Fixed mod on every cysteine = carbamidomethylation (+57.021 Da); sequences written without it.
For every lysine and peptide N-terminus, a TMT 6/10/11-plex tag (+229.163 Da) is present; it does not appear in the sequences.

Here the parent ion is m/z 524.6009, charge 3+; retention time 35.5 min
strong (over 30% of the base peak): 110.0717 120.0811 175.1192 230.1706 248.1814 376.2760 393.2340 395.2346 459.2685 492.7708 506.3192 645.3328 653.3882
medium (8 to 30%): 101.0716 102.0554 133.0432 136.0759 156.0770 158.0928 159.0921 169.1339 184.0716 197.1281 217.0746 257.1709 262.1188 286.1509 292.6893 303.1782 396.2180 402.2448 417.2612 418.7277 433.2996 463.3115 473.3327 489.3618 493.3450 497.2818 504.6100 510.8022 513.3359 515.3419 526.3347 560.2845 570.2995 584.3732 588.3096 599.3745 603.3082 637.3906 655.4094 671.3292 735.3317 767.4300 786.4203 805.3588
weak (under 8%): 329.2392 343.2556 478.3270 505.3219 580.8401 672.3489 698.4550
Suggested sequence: YLFNCGEGVQR [0.99]
Theoretical neutral mass: 1570.7765 Da
Backbone bonds with an ion: 10 of 10
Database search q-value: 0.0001
Protein: Zinc phosphodiesterase ELAC protein 2 (Elac2, Q8CGS5)
Order not shown by the fragments: none
Assigned peaks: 101.07 [immonium Q] | 102.06 [immonium E] | 120.08 [immonium F] | 133.04 [immonium C(cam)] | 136.08 [immonium Y] | 158.09 [y1-NH3] | 175.12 [y1] | 230.17 [whole tag] | 262.12 [internal FN] | 286.15 [y2-NH3] | 303.18 [y2] | 393.23 [b1] | 402.24 [y3] | 459.27 [y4] | 478.33 [a2] | 506.32 [b2] | 570.30 [y5-H2O] | 588.31 [y5] | 645.33 [y6] | 653.39 [b3] | 767.43 [b4] | 805.36 [y7]

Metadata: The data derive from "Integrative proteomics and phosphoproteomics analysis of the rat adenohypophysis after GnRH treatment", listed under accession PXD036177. Species: Rattus norvegicus. Recorded for this sample: material: adenohypophysis; multiplexed conditions: negative control and GnRH (gonadorelin) treated. Peptides were generated by digestion with trypsin. MS instrument: Q Exactive HF | fragmentation: HCD.